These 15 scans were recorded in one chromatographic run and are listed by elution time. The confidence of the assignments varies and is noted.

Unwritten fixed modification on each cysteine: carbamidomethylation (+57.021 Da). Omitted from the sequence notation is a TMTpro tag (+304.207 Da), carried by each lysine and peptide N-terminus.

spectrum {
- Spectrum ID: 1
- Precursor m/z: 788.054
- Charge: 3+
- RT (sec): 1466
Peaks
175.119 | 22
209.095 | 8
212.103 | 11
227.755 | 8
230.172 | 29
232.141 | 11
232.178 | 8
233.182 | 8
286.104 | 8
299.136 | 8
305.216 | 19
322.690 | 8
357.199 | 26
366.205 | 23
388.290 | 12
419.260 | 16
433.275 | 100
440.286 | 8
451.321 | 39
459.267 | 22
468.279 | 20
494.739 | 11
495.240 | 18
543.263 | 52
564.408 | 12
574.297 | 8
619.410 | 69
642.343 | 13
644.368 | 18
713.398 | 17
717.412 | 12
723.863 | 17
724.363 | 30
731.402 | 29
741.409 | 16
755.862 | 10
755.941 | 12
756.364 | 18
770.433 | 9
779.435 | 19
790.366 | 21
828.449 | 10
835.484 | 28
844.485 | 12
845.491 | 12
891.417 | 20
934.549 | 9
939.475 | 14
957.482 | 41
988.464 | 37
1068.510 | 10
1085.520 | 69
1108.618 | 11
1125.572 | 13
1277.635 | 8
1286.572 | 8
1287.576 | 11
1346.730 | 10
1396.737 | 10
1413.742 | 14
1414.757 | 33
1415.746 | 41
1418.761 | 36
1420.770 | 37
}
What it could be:
#1 QPNSLSSEEPPTSEDQVGR isolated at M+1 [0.99]
PTMs: only the fixed ones | Formula: C91[13C]7H158N26[15N]2O39 | Matched intensity: 38% | Residues the ladder does not order: P2-N3, S6-E9, S13-E14, Q16-V17
Peak labels: 433.28 [b1] | 1085.52 [y10] | 543.26 [y10^2] | 988.46 [y9] | 731.40 [b4] | 459.27 [y4] | 175.12 [y1] | 790.37 [y7] | 891.42 [y8] | 305.22 [intact tag] | 644.37 [b3] | 495.24 [y9^2 13C] | 713.40 [b4-18] | 845.49 [b5 13C] | 844.49 [b5] | 232.14 [y2] | 494.74 [y9^2] | 299.14 [int PNS] | 574.30 [y5]

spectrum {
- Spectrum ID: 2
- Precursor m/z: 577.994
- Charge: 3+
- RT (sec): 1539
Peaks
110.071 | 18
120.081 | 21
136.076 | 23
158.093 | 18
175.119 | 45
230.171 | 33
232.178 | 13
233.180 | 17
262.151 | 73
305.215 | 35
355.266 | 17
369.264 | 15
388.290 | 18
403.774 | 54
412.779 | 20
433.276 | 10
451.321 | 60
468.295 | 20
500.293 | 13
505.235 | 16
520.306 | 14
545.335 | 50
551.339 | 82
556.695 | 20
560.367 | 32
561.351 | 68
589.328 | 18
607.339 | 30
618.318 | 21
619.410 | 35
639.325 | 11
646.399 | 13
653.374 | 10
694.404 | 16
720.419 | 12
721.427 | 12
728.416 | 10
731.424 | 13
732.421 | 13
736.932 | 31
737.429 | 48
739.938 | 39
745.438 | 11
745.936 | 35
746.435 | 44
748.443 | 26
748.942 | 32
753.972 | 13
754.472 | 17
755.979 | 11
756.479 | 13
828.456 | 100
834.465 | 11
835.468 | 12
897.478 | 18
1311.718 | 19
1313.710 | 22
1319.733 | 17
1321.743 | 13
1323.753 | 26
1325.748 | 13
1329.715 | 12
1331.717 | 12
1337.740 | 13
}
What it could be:
#1 QSSINAMNEK isolated at M+2 [0.70]
Peak labels: 451.32 [y1] | 305.22 [intact tag] | 607.34 [b3] | 589.33 [b3-18] | 694.40 [y3] | 520.31 [b2] | 721.43 [b4 13C] | 720.42 [b4] | 835.47 [b5 13C] | 834.47 [b5] | 433.28 [b1]

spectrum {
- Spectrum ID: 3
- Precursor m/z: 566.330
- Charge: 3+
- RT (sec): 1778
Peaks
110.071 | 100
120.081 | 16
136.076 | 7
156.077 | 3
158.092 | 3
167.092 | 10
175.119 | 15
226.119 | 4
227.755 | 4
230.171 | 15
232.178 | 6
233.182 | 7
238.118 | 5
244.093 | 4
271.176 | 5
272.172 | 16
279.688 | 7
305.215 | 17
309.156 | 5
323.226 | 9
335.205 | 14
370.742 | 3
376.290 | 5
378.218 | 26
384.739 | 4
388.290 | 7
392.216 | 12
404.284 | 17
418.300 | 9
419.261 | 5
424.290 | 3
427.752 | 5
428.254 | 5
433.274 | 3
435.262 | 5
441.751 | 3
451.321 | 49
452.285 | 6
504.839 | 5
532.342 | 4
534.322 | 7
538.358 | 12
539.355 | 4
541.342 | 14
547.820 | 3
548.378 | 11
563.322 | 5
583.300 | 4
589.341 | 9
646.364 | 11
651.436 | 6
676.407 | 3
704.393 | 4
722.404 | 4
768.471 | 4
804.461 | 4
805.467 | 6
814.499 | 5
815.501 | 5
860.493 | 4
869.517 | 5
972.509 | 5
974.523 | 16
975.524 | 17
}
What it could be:
#1 FHGHVYLSK isolated at M+1 [0.90]
PTMs: only the fixed ones | Formula: C68[13C]14H124N16[15N]4O18 | Matched intensity: 43% | Residues the ladder does not order: none
Peak labels: 110.07 [immonium H] | 451.32 [y1] | 305.22 [intact tag] | 120.08 [immonium F] | 538.36 [y2] | 392.22 [b4^2] | 646.36 [b3] | 589.34 [b2] | 136.08 [immonium Y] | 651.44 [y3] | 452.29 [b1] | 815.50 [y4 13C] | 814.50 [y4] | 441.75 [b5^2] | 424.29 [a1]

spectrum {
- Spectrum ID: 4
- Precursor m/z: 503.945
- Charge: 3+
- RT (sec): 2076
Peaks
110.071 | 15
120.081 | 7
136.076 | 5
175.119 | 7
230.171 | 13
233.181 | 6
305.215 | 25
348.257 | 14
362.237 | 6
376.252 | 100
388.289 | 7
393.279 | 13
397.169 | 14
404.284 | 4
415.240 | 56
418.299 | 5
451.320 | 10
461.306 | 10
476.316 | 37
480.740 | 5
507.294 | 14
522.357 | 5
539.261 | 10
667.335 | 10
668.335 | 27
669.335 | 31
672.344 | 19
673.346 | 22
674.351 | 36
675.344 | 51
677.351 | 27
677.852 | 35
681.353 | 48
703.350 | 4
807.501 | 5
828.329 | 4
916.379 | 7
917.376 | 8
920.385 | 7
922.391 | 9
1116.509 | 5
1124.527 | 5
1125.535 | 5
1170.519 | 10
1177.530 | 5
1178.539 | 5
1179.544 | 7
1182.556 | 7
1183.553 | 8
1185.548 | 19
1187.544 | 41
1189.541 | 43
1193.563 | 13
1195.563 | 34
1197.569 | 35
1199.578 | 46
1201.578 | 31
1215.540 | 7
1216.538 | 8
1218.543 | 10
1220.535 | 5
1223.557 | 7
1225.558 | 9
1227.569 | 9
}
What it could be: not identified

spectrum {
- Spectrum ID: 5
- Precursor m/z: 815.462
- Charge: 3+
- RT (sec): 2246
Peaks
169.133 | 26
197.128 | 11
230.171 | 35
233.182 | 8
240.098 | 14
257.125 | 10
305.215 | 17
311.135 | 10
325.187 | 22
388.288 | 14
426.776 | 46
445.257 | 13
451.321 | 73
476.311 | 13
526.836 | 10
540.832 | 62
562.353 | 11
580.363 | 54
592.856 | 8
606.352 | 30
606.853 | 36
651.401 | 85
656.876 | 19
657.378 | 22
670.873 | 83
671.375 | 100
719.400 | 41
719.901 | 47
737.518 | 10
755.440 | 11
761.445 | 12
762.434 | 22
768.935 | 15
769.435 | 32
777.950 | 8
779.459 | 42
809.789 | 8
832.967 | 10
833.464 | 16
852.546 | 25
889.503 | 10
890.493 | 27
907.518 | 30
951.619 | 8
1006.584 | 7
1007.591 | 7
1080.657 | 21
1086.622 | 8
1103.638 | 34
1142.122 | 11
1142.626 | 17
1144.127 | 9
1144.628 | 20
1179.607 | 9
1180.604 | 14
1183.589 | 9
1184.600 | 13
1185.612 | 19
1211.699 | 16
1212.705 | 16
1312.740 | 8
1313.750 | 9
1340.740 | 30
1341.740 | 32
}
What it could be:
#1 KDVEMEPVQQAEK isolated at M+1 [0.99]
PTMs: only the fixed ones | Formula: C88[13C]21H182N20[15N]6O33S | Matched intensity: 81% | Residues the ladder does not order: none
Peak labels: 671.38 [b6^2 13C] | 651.40 [y3] | 670.87 [b6^2] | 451.32 [y1] | 540.83 [b4^2] | 580.36 [y2] | 719.90 [b7^2 13C] | 426.78 [b2^2] | 779.46 [y4] | 719.40 [b7^2] | 606.85 [b5^2 13C] | 1103.64 [y7] | 769.44 [b8^2 13C] | 1341.74 [b6 13C] | 606.35 [b5^2] | 1340.74 [b6] | 907.52 [y5] | 890.49 [y5-17] | 169.13 [int PV-28] | 852.55 [b2] | 325.19 [int PVQ] | 762.43 [y4-17] | 1080.66 [b4] | 305.22 [intact tag] | 833.46 [b9^2 13C] | 1212.71 [b5 13C] | 1211.70 [b5] | 768.94 [b8^2] | 445.26 [y5-18^2] | 476.31 [b3^2] | 761.45 [y4-18] | 197.13 [int PV] | 562.35 [y2-18] | 257.13 [int QQ] | 889.50 [y5-18] | 737.52 [b1] | 832.97 [b9^2] | 1313.75 [a6 13C] | 1312.74 [a6] | 1086.62 [y7-17] | 951.62 [b3] | 1007.59 [y6 13C] | 1006.58 [y6]

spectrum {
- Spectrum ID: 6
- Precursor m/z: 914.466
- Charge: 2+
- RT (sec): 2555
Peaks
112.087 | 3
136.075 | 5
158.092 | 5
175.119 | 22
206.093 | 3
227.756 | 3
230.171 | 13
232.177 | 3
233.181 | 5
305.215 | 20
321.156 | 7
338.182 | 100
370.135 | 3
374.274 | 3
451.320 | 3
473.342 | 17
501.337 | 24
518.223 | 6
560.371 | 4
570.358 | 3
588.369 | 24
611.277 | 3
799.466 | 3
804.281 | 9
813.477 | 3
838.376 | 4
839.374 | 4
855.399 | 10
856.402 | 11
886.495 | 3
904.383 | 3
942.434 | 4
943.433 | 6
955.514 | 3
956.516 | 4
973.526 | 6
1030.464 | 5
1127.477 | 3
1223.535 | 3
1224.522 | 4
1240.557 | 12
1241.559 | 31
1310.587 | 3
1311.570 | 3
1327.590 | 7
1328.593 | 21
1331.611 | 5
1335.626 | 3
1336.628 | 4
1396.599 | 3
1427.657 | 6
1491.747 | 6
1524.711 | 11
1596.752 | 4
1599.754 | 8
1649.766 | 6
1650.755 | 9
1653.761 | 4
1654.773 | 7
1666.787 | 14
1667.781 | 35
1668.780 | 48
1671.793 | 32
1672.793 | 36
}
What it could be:
#1 PVSPNSSPFGTDYR [0.99]
PTMs: only the fixed ones | Formula: C75[13C]7H123N19[15N]2O26 | Matched intensity: 45% | Residues the ladder does not order: P1-V2, P4-N5, P8-F9, G10-D12
Peak labels: 338.18 [y2] | 501.34 [b2] | 588.37 [b3] | 175.12 [y1] | 305.22 [intact tag] | 473.34 [a2] | 1240.56 [y11] | 855.40 [y7] | 1327.59 [y12] | 321.16 [y2-17] | 973.53 [b7] | 518.22 [int PFGTD] | 136.08 [immonium Y] | 158.09 [y1-17] | 839.37 [y7-17 13C] | 560.37 [a3] | 838.38 [y7-17] | 942.43 [y8] | 570.36 [b3-18] | 799.47 [b5] | 886.50 [b6] | 955.51 [b7-18] | 611.28 [y5] | 112.09 [immonium R-17] | 1223.54 [y11-17] | 374.27 [a1]

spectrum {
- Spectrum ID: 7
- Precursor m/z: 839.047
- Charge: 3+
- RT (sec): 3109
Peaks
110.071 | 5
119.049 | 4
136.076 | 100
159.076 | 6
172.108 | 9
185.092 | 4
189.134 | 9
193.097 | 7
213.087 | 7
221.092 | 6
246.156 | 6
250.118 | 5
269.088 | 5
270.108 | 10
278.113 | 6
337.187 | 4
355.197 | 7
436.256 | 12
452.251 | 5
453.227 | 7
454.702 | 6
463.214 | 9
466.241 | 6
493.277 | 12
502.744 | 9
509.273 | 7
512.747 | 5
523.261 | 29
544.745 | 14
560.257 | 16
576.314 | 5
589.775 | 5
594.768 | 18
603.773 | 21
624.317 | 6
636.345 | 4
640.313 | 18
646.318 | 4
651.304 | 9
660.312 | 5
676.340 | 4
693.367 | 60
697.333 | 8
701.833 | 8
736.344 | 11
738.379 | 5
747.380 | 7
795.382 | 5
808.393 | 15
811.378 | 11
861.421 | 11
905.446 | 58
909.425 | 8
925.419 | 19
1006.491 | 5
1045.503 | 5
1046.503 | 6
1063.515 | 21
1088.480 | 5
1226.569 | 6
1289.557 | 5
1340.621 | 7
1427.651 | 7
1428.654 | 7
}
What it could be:
#1 MGM[Oxidation]GNNYSGGYGTPDGLGGYGR[Methyl] [0.80]
#2 M[Oxidation]GMGNNYSGGYGTPDGLGGYGR[Methyl] [0.10]
The fragments leave the site open.
Peak labels, taking the likeliest candidate: 136.08 [immonium Y] | 693.37 [y7] | 905.45 [y9] | 523.26 [y5] | 1063.52 [y11] | 925.42 [b6] | 640.31 [b3] | 808.39 [y8] | 436.26 [b1] | 493.28 [b2] | 861.42 [b6-64] | 811.38 [b5] | 270.11 [int PDG] | 172.11 [y1-17] | 189.13 [y1] | 697.33 [b4] | 453.23 [y9^2] | 1428.65 [y15 13C] | 1427.65 [y15] | 213.09 [int PD] | 747.38 [b5-64] | 193.10 [int GY-28] | 1340.62 [y14] | 278.11 [int NY] | 1226.57 [y12] | 466.24 [y4] | 221.09 [int GY] | 159.08 [int GT] | 1046.50 [y11-18 13C] | 246.16 [y2] | 1045.50 [y11-18] | 576.31 [b3-64] | 1088.48 [b7] | 1006.49 [y10] | 1289.56 [b10] | 250.12 [int NY-28] | 636.35 [y6] | 185.09 [int PD-28] | 676.34 [y7-17]

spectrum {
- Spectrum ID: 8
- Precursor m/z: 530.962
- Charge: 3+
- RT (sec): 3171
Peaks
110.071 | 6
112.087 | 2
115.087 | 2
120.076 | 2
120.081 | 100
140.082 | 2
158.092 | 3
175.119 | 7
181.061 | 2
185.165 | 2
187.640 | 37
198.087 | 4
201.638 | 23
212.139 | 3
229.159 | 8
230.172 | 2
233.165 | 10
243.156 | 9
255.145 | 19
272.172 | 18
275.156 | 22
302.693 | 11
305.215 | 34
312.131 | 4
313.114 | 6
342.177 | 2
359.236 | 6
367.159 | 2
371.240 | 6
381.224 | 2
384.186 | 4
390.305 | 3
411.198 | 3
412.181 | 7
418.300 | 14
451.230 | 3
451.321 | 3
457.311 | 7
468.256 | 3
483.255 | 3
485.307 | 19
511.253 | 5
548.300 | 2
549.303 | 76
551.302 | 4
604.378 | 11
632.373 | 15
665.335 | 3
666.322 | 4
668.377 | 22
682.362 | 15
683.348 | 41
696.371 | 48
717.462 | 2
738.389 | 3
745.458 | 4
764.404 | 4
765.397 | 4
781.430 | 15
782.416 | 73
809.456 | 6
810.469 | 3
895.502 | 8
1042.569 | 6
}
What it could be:
#1 PM[Oxidation]FIVNTN[Ammonia-loss]VPR [0.70]
Peak labels: 120.08 [immonium F] | 549.30 [b2] | 782.42 [y7] | 696.37 [b3] | 683.35 [y6] | 305.22 [intact tag] | 668.38 [a3] | 255.15 [y2-17] | 485.31 [b2-64] | 272.17 [y2] | 632.37 [b3-64] | 895.50 [y8] | 175.12 [y1] | 412.18 [int VNTN[Ammonia-loss]] | 809.46 [b4] | 313.11 [int NTN[Ammonia-loss]] | 371.24 [y3] | 1042.57 [y9] | 666.32 [y6-17] | 764.40 [y7-18] | 765.40 [y7-17] | 745.46 [b4-64] | 665.34 [y6-18] | 468.26 [y4] | 158.09 [y1-17] | 451.23 [y4-17] | 342.18 [y6^2] | 112.09 [immonium R-17]

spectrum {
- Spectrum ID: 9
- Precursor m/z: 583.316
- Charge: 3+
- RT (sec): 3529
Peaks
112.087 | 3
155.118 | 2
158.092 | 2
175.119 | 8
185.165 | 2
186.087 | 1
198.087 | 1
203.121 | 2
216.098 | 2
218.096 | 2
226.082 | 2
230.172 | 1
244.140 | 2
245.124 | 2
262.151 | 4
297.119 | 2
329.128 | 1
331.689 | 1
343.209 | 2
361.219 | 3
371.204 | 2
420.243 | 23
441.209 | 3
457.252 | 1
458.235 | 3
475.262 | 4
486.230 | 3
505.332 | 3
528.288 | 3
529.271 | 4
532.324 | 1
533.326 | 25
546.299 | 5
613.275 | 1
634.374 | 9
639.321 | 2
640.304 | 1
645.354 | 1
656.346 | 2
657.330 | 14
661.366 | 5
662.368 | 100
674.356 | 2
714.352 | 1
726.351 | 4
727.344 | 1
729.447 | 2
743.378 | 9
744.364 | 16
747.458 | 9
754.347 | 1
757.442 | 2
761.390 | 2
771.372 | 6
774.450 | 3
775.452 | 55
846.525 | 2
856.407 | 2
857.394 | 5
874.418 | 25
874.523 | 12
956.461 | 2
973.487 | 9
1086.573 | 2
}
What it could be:
#1 DIELVMS[Dehydrated]QANVSR [0.90]
PTMs: dehydration on S7 | Formula: C68[13C]7H127N19[15N]2O24S | Matched intensity: 84% | Residues the ladder does not order: none
Peak labels: 662.37 [b3] | 775.45 [b4] | 874.42 [y8] | 533.33 [b2] | 420.24 [b1] | 657.33 [y6-17] | 874.52 [b5] | 743.38 [y7] | 747.46 [a4] | 634.37 [a3] | 973.49 [y9] | 175.12 [y1] | 546.30 [y5] | 857.39 [y8-17] | 726.35 [y7-17] | 262.15 [y2] | 475.26 [y4] | 529.27 [y5-17] | 505.33 [a2] | 361.22 [y3] | 458.24 [y4-17] | 112.09 [immonium R-17] | 528.29 [y5-18] | 158.09 [y1-17] | 757.44 [b4-18] | 245.12 [y2-17] | 674.36 [y6] | 343.21 [y3-18] | 956.46 [y9-17] | 846.53 [a5] | 244.14 [y2-18] | 656.35 [y6-18] | 1086.57 [y10] | 856.41 [y8-18] | 329.13 [int MS[Dehydrated]Q] | 198.09 [int S[Dehydrated]Q] | 186.09 [int AN] | 457.25 [y4-18]

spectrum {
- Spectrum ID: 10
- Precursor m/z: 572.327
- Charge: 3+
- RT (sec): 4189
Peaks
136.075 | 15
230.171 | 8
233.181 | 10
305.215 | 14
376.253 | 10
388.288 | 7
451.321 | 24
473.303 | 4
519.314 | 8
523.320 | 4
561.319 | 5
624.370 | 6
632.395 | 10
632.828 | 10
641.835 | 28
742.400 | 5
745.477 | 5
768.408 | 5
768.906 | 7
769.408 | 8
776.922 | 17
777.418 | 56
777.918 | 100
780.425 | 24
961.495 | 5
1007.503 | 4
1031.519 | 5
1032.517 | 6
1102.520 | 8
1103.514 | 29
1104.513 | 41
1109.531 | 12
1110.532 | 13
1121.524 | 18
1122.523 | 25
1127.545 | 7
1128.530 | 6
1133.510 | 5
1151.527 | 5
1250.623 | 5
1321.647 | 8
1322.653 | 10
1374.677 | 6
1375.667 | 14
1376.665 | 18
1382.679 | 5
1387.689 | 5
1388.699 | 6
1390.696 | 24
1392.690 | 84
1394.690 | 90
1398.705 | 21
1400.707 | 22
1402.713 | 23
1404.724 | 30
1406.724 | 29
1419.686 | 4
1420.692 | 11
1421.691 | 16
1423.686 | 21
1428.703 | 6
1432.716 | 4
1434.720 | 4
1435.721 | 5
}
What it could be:
#1 AFTYINLDK with a sodium ion in place of a proton (+21.982 Da); the site is not settled [0.25]
Peak labels: 451.32 [y1] | 136.08 [immonium Y] | 305.22 [intact tag] | 376.25 [b1] | 769.41 [b4-18] | 624.37 [b3] | 523.32 [b2]

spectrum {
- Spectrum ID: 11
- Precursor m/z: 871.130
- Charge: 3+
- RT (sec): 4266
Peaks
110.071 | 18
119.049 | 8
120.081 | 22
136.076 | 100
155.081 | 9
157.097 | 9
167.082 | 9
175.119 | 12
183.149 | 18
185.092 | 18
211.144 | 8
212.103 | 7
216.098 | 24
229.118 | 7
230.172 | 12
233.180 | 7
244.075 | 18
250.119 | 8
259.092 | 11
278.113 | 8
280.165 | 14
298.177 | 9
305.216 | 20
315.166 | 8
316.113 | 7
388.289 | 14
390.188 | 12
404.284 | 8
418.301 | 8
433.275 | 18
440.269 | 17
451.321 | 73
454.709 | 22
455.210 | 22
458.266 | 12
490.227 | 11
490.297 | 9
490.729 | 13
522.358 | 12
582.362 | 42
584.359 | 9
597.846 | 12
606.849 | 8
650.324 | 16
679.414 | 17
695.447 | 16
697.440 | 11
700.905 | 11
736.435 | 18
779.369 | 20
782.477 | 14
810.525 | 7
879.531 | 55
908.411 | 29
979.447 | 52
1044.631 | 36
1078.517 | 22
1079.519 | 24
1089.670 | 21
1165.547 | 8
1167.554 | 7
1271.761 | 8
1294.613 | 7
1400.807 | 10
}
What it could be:
#1 QGCEEAVSQVEPLPSLMK isolated at M+1 [0.80]
#2 QGCEEAVSQ[Deamidated]VEPLPSLMK [0.05]
Deamidation and a 13C precursor both add about 1 Da.
Peak labels, taking the likeliest candidate: 451.32 [y1] | 879.53 [y5] | 979.45 [b6] | 582.36 [y2] | 908.41 [b5] | 1079.52 [b7 13C] | 1078.52 [b7] | 1089.67 [y7] | 779.37 [b4] | 305.22 [intact tag] | 433.28 [b1] | 440.27 [y5^2] | 650.32 [b3] | 695.45 [y3] | 782.48 [y4] | 280.17 [int LPS-18] | 490.30 [b2] | 298.18 [int LPS] | 315.17 [int VSQ] | 1165.55 [b8]

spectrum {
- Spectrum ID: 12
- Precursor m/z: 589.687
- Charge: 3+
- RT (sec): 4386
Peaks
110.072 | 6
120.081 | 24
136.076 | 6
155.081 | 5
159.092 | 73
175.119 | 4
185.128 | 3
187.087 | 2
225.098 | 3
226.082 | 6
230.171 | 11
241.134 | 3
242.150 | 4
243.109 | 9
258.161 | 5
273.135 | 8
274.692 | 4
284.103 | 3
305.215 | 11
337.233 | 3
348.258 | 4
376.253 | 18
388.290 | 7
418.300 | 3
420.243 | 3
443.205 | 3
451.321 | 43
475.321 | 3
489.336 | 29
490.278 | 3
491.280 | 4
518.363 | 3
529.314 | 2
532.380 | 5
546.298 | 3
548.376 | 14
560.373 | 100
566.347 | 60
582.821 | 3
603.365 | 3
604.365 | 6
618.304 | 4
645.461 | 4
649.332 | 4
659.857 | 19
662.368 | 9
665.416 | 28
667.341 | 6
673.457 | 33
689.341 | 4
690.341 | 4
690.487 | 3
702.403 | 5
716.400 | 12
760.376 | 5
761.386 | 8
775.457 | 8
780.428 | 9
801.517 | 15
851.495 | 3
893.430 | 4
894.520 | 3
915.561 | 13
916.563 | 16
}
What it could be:
#1 ALAIQNWVDK isolated at M+1 [0.99]
PTMs: only the fixed ones | Formula: C69[13C]14H134N16[15N]4O21 | Matched intensity: 65% | Residues the ladder does not order: none
Peak labels: 560.37 [b3] | 159.09 [immonium W] | 566.35 [y2] | 451.32 [y1] | 673.46 [b4] | 489.34 [b2] | 665.42 [y3] | 376.25 [b1] | 916.56 [b6 13C] | 801.52 [b5] | 915.56 [b6] | 305.22 [intact tag] | 243.11 [int QN] | 532.38 [a3] | 242.15 [int IQ] | 645.46 [a4] | 348.26 [a1] | 851.50 [y4] | 185.13 [int LA]

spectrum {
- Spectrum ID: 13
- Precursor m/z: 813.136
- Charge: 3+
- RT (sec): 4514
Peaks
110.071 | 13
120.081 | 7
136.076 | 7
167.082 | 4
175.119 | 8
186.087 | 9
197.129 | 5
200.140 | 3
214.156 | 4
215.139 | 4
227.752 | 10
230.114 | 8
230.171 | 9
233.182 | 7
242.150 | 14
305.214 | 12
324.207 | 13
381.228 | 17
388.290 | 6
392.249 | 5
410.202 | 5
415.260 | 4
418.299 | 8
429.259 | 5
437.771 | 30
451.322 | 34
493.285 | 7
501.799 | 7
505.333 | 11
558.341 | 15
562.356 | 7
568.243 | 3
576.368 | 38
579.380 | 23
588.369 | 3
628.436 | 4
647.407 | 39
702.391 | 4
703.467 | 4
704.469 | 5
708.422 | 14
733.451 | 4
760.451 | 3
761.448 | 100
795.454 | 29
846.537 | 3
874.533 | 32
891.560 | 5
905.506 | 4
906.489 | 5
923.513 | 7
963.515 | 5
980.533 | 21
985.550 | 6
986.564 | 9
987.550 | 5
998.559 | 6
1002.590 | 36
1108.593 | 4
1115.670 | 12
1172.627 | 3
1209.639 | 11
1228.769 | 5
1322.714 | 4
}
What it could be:
#1 SLAANLQLLTQGQSEQK [0.99]
PTMs: only the fixed ones | Formula: C93[13C]14H183N25[15N]4O34 | Matched intensity: 67% | Residues the ladder does not order: none
Peak labels: 761.45 [b5] | 647.41 [b4] | 576.37 [b3] | 1002.59 [b7] | 451.32 [y1] | 874.53 [b6] | 795.45 [y4] | 579.38 [y2] | 980.53 [y6] | 242.15 [int LQ] | 708.42 [y3] | 305.21 [intact tag] | 1115.67 [b8] | 505.33 [b2] | 1209.64 [y8] | 186.09 [int AN] | 230.11 [int TQ] | 562.36 [y2-17] | 923.51 [y5] | 906.49 [y5-17] | 392.25 [b1] | 1228.77 [b9] | 963.52 [y6-17] | 197.13 [int LT-18] | 215.14 [int LT] | 214.16 [int LQ-28] | 1322.71 [y9] | 1108.59 [y7] | 733.45 [a5] | 905.51 [y5-18] | 846.54 [a6]

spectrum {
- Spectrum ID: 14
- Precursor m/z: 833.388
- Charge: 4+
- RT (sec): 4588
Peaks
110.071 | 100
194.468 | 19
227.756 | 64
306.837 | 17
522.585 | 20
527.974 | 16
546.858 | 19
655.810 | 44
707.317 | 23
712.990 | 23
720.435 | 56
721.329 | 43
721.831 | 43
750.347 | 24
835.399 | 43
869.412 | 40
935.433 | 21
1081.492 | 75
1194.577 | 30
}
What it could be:
#1 REMEQSMNMLNSNHELPDVSEFMTR isolated at M+1 [0.70]
#2 REMEQSMNMLNSN[Deamidated]HELPDVSEFMTR [0.10]
#3 REMEQSMNMLN[Deamidated]SNHELPDVSEFMTR [0.10]
Deamidation and a 13C precursor both add about 1 Da.
Peak labels, taking the likeliest candidate: 110.07 [immonium H] | 1081.49 [y9] | 655.81 [b8^2] | 721.83 [y12-18^2] | 721.33 [b9^2] | 869.41 [y7] | 1194.58 [y10] | 750.35 [b16^3] | 935.43 [b13^2]

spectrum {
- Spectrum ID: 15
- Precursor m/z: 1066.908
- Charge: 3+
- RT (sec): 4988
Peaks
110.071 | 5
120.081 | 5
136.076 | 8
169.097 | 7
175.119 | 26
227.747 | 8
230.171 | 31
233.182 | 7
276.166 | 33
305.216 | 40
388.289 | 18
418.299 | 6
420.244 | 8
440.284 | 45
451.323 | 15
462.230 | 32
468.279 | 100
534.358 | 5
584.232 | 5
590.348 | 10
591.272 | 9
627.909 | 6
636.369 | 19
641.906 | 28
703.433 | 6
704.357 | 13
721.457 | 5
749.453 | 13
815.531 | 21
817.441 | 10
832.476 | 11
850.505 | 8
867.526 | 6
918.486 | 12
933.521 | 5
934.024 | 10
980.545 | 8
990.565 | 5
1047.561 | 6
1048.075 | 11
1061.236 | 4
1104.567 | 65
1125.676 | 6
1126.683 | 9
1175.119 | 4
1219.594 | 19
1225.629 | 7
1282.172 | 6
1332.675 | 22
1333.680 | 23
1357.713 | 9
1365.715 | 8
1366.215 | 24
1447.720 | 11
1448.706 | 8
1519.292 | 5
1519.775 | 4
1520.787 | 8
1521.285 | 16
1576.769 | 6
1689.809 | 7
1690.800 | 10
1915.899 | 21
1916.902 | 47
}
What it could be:
#1 YPALTKPENQDIDWTLLEGETR isolated at M+1 [0.40]
#2 YPALTKPEN[Deamidated]QDIDWTLLEGETR [0.25]
#3 YPALTKPENQ[Deamidated]DIDWTLLEGETR [0.20]
Peak labels, taking the likeliest candidate: 468.28 [b1] | 1104.57 [y9] | 1916.90 [y16 13C] | 440.28 [a1] | 305.22 [intact tag] | 276.17 [y2] | 462.23 [y4] | 641.91 [b6^2] | 175.12 [y1] | 1366.22 [y21^2 13C] | 1333.68 [y11 13C] | 1332.68 [y11] | 1915.90 [y16] | 815.53 [int PALTK] | 636.37 [b3] | 1219.59 [y10] | 704.36 [y6] | 749.45 [b4] | 918.49 [y8] | 1447.72 [y12] | 934.02 [b11^2 13C] | 817.44 [y7] | 1690.80 [y14 13C] | 591.27 [y5] | 136.08 [immonium Y] | 1365.72 [y21^2] | 850.51 [b5] | 169.10 [int PA] | 1689.81 [y14] | 1047.56 [b13^2] | 933.52 [b11^2] | 584.23 [int PENQD] | 534.36 [int TK] | 721.46 [a4]

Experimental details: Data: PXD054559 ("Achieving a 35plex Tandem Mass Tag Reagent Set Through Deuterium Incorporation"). Taxon: Homo sapiens. Experimental condition: material: cells. Digest: trypsin. Fragmentation was carried out by HCD.